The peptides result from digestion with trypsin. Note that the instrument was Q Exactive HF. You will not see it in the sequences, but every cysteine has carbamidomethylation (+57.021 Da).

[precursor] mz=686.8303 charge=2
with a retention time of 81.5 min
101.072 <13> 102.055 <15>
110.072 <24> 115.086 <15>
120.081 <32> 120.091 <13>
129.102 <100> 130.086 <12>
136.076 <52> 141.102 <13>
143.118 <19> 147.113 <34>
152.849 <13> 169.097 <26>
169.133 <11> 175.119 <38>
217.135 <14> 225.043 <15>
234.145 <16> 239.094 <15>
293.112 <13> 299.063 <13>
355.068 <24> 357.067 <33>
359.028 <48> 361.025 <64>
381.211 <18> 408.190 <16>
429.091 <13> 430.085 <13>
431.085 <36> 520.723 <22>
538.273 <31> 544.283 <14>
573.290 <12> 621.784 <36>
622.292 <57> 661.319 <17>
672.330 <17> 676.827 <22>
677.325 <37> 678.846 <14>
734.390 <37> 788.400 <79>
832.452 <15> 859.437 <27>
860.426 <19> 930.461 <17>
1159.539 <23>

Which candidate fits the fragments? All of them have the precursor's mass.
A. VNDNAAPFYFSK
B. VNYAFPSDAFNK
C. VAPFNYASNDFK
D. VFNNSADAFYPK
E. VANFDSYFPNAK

Pick A, VNDNAAPFYFSK. The counts of b and y ions that match are 8 for A, 2 for B, 1 for C, 1 for D and 1 for E.

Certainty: 0.99
Fragment matches:
  129.102 y1-H2O
  788.400 y6
  136.076 immonium Y
  147.113 y1
  120.081 immonium F
  859.437 y7
  1159.539 y10
  381.211 y3
  930.461 y8
  234.145 y2
  408.190 internal PFY
  544.283 y4
  130.086 y1-NH3